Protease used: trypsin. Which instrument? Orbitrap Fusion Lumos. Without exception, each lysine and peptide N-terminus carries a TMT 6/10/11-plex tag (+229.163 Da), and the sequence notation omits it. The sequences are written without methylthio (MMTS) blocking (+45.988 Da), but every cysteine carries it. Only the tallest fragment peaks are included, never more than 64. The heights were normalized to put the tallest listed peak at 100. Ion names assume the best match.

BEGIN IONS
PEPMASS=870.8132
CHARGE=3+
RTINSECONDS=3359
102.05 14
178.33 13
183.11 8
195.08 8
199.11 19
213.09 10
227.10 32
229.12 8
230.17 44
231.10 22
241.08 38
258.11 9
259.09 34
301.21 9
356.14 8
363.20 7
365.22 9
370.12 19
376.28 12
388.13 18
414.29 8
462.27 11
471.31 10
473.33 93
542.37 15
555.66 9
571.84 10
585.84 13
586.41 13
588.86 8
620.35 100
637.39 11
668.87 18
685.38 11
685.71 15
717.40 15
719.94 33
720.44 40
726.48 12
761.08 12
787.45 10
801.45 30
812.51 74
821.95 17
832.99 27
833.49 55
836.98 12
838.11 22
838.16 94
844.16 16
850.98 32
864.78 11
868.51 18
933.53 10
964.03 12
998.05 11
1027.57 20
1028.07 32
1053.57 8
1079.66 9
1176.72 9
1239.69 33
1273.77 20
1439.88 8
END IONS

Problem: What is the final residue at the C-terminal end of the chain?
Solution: Lysine [K].

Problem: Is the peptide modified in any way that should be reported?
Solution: Yes. Modification list: phosphorylation on S9.

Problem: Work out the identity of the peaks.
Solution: 376.28 y1 | 473.33 y2 | 586.41 y3 | 812.51 y5 | 1079.66 y8 | 1176.72 y9 | 588.86 y9++ | 1273.77 y10 | 637.39 y10++ | 301.21 b1 | 414.29 b2 | 585.84 b8++ | 1239.69 b9-H3PO4 | 620.35 b9-H3PO4++ | 668.87 b10-H3PO4++ | 717.40 b11-H3PO4++ | 801.45 b13-H3PO4++ | 850.98 b14-H3PO4++ | 964.03 b16-H3PO4++ | 838.16 precursor-H3PO4+++ | 199.11 internal-PE-CO | 227.10 internal-PE | 231.10 internal-EE-CO | 241.08 internal-EE-H2O | 259.09 internal-EE | 363.20 internal-PPPA | 365.22 internal-PPAV | 462.27 internal-PPPAV | 102.05 Imm-E | 230.17 tag ion

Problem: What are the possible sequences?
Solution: {"AIITQREES[Phospho]PPPAVPEIPK": "98%"}

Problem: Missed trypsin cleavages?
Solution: The peptide has 1, after R6.